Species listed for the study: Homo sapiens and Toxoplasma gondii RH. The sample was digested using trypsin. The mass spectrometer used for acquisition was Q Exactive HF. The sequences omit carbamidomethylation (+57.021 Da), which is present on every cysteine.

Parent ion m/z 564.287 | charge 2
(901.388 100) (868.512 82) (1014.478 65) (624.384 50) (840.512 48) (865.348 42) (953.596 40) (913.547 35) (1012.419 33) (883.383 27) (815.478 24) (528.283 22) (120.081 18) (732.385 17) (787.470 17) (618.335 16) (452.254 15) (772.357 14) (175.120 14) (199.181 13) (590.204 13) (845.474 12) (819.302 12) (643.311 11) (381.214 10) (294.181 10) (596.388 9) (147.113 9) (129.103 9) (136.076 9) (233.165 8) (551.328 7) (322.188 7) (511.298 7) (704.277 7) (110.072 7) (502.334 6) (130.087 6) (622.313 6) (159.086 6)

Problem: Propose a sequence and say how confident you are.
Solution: ILEEDFSFK
Conf.: firm, 99%

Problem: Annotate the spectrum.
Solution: 120.081 (imm. F), 129.103 (y1-H2O), 130.087 (y1-NH3), 147.113 (y1), 199.181 (a2), 294.181 (y2), 381.214 (y3), 528.283 (y4), 643.311 (y5), 772.357 (y6), 883.383 (y7-H2O), 1014.478 (y8)

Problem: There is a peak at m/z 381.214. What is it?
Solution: Peak m/z 381.214 -> y3: the last 3 residues (SFK), charge 1+.

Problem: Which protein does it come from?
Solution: dCMP deaminase (BN1205_058580, V4ZSF6, Toxoplasma gondii), residues 20 to 28.

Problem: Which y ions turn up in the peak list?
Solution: y1, y2, y3, y4, y5, y6 and y8.

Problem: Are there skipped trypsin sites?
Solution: None.